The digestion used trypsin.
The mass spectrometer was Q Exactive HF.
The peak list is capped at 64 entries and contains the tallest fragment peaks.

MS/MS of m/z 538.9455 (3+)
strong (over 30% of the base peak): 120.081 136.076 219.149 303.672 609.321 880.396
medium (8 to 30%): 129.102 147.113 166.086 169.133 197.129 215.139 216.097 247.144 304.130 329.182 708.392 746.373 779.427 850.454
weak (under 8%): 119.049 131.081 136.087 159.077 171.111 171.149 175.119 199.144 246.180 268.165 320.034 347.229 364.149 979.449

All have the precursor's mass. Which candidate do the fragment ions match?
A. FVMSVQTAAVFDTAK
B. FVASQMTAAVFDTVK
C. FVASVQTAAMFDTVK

Result: B, FVASQMTAAVFDTVK.

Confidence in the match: 0.99
Fragment annotation:
* 120.081 = imm. F
* 219.149 = a2+
* 609.321 = y5+
* 129.102 = y1-H2O+
* 779.427 = y7+
* 708.392 = y6+
* 147.113 = y1+
* 304.130 = internal MTA
* 247.144 = b2+
* 364.149 = internal FDT
* 347.229 = y3+
* 246.180 = y2+